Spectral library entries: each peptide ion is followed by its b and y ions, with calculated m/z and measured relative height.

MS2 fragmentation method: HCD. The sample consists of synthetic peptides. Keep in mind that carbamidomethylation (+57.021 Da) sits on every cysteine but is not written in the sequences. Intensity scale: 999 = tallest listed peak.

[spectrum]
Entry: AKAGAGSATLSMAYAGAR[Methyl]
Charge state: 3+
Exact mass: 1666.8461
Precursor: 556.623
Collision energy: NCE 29
#;mz;int;assignment
1;189.135;90;y1
2;200.139;60;b2
3;260.172;20;y2
4;276.150;60;y5^2+
5;317.193;370;y3
6;328.198;10;b4
7;388.230;619;y4
8;399.235;10;b5
9;414.732;10;b10^2+
10;456.257;20;b6
11;458.248;60;b11^2+
12;523.769;30;b12^2+
13;543.289;40;b7
14;551.294;999;y5
15;559.287;20;b13^2+
16;614.326;70;b8
17;622.331;899;y6
18;699.346;10;y15^2+
19;715.373;170;b9
20;753.371;320;y7
21;828.457;100;b10
22;840.403;360;y8
23;915.489;190;b11
24;953.487;40;y9
25;1046.530;70;b12
26;1117.567;100;b13

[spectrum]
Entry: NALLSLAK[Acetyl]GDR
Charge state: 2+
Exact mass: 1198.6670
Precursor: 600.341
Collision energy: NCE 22
#;mz;int;assignment
1;175.119;40;y1
2;186.087;220;b2
3;290.146;40;y2
4;299.171;789;b3
5;347.167;260;y3
6;412.255;370;b4
7;451.259;30;y8^2+
8;499.287;100;b5
9;507.801;190;y9^2+
10;517.273;200;y4
11;543.319;30;y10^2+
12;588.310;430;y5
13;612.372;70;b6
14;683.409;60;b7
15;701.394;220;y6
16;788.426;999;y7
17;853.514;100;b8
18;901.510;839;y8
19;910.536;20;b9
20;1014.594;240;y9
21;1025.563;20;b10

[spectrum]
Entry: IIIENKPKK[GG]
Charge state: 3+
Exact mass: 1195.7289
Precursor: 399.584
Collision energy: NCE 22
#;mz;int;assignment
1;227.175;170;b2
2;261.156;20;y1
3;364.724;60;y5^2+
4;429.246;70;y6^2+
5;485.788;999;y7^2+
6;542.330;350;y8^2+
7;614.398;10;y4
8;728.441;40;y5
9;857.484;30;y6

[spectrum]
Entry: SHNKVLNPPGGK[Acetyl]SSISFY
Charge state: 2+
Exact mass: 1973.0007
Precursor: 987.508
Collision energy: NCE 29
#;mz;int;assignment
1;182.081;40;y1
2;225.098;170;b2
3;329.150;60;y2
4;339.141;100;b3
5;416.182;40;y3
6;467.236;130;b4
7;566.305;210;b5
8;636.346;50;b12^2+
9;679.389;280;b6
10;723.378;140;b14^2+
11;779.920;140;b15^2+
12;793.432;959;b7
13;823.436;180;b16^2+
14;896.971;50;b17^2+
15;987.537;839;b9
16;1084.531;60;y10
17;1181.584;999;y11
18;1295.627;50;y12

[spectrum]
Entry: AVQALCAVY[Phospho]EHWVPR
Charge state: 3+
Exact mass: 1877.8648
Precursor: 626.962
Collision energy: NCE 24
#;mz;int;assignment
1;171.113;260;b2
2;272.172;160;y2
3;299.171;350;b3
4;370.208;210;b4
5;371.240;80;y3
6;483.293;110;b5
7;533.729;120;y7^2+
8;557.319;80;y4
9;583.263;180;y8^2+
10;618.782;370;y9^2+
11;643.323;20;b6
12;698.797;879;y10^2+
13;755.339;629;y11^2+
14;790.858;999;y12^2+
15;854.887;370;y13^2+
16;1066.451;90;y7
17;1165.519;80;y8

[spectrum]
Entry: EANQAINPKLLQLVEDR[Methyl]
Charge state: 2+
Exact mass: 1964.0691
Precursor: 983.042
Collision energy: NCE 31
#;mz;int;assignment
1;189.135;240;y1
2;304.162;110;y2
3;315.130;50;b3
4;433.204;60;y3
5;443.188;120;b4
6;514.226;370;b5
7;532.273;80;y4
8;612.869;70;y10^2+
9;627.310;120;b6
10;645.357;80;y5
11;669.891;120;y11^2+
12;726.433;70;y12^2+
13;741.353;60;b7
14;761.951;90;y13^2+
15;773.415;110;y6
16;825.981;80;y14^2+
17;883.002;190;y15^2+
18;886.499;270;y7
19;918.521;90;y16^2+
20;999.583;210;y8
21;1079.584;60;b10
22;1127.678;80;y9
23;1192.668;40;b11
24;1224.731;999;y10
25;1338.774;779;y11
26;1451.858;230;y12
27;1522.895;90;y13
28;1776.949;20;b16